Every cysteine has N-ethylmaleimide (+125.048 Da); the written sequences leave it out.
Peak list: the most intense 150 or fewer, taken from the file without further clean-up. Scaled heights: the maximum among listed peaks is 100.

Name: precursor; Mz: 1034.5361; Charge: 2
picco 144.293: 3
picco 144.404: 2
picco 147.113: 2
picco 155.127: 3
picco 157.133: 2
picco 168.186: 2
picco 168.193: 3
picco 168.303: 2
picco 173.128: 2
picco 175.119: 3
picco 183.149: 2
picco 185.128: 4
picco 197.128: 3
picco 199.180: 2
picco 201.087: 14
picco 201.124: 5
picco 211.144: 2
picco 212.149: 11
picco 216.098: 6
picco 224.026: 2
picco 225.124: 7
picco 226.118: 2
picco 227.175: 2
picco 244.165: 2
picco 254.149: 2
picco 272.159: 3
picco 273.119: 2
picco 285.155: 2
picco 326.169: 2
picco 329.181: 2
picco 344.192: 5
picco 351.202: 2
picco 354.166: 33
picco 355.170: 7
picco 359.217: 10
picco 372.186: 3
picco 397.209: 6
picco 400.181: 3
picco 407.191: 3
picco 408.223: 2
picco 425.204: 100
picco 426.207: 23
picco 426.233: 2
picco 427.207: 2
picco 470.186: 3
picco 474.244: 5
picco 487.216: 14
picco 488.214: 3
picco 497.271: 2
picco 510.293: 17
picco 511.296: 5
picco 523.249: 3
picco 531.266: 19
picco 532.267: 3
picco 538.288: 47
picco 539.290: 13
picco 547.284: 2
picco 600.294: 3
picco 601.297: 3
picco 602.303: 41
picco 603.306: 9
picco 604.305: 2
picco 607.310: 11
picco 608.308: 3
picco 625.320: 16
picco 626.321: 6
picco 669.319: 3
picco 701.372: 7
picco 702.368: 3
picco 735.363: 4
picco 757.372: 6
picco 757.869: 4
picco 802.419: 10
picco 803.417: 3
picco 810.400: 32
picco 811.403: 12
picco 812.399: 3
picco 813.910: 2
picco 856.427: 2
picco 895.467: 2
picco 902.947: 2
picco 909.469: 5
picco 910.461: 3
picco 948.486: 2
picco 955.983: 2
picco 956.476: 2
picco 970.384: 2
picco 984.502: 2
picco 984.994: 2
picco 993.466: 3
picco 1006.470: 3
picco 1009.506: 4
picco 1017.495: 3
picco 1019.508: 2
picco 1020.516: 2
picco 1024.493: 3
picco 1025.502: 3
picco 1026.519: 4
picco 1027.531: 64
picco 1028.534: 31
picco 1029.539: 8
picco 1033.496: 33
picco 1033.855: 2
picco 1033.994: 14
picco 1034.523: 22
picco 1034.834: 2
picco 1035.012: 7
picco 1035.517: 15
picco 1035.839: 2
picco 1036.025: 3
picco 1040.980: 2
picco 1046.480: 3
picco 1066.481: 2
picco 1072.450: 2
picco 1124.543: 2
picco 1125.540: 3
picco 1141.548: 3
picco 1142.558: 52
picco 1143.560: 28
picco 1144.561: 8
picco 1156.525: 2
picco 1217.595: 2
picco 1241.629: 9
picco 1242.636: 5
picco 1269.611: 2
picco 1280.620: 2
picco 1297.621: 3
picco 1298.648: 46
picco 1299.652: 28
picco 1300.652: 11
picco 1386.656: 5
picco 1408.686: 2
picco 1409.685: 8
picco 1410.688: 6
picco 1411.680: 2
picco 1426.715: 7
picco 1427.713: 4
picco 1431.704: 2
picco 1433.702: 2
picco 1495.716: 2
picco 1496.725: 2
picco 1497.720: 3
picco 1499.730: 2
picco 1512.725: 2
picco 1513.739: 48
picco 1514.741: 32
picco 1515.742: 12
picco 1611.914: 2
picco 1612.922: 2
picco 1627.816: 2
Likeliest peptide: QLEAISQGVDPQTVAGDFGK[+8.0142] (prob. 90%)
Monoisotopic mass: 2067.0364 Da | Precursor mass error: +10.3 ppm | Intensity explained: 77% | Bonds covered: 15 of 19 | Neutral mass: 2067.058 Da | Order not fixed by the main ion series: Q1-A4, P11-Q12
Ions assigned: y1 at 155.13, int(AI-CO) at 157.13, int(IS-CO) at 173.13, int(AI) at 185.13, int(EA) at 201.09, int(IS) at 201.12, y2 at 212.15, int(SQ) at 216.10, b2-NH3 at 225.12, int(PQ) at 226.12, int(AIS-H2O) at 254.15, int(AIS) at 272.16, int(SQG) at 273.12, int(QGV) at 285.16, int(ISQ) at 329.18, b3-NH3 at 354.17, b3-NH3 13C at 355.17, y3 at 359.22, int(SQGV) at 372.19, int(QGVD) at 400.18, b4-NH3 at 425.20, b4-NH3 13C at 426.21, int(PQTV) at 426.23, b4-NH3 13C2 at 427.21, y4 at 474.24, int(PQTVA) at 497.27, y5 at 531.27, y5 13C at 532.27, b5-NH3 at 538.29, b5-NH3 13C at 539.29, y6 at 602.30, y6 13C at 603.31, y6 13C2 at 604.31, b6-NH3 at 625.32, b6-NH3 13C at 626.32, y7 at 701.37, y15++ at 757.37, y15++ 13C at 757.87, y8 at 802.42, y8 13C at 803.42, b8-NH3 at 810.40, b8-NH3 13C at 811.40, y16++ at 813.91, b9-NH3 at 909.47, b10-NH3 at 1024.49, b10-NH3 13C at 1025.50, y10 at 1027.53, y10 13C at 1028.53, y10 13C2 at 1029.54, p++ at 1034.52, y11-H2O at 1124.54, y11-NH3 at 1125.54, y11 at 1142.56, y11 13C at 1143.56, y11 13C2 at 1144.56, y12 at 1241.63, y12 13C at 1242.64, y13 at 1298.65, y13 13C at 1299.65, y13 13C2 at 1300.65, y14-H2O at 1408.69, y14-NH3 at 1409.69, y14-NH3 13C at 1410.69, y14-NH3 13C2 at 1411.68, y14 at 1426.72, y14 13C at 1427.71, y15-H2O at 1495.72, y15-NH3 at 1496.73, y15-NH3 13C at 1497.72, y15 at 1513.74, y15 13C at 1514.74, y15 13C2 at 1515.74

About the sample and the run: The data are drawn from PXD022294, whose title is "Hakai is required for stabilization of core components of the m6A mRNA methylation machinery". The sample comes from Drosophila melanogaster. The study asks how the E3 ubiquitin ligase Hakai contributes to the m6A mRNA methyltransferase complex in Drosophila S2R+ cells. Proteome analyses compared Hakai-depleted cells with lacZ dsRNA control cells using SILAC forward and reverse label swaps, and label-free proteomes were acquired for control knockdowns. Recorded for this sample: strain: S2R+; material: cells; silac mix: Hakai knockdown (heavy) vs lacZ control knockdown (light), forward. Enzyme: trypsin. Run on Q Exactive Plus, fragmented with HCD.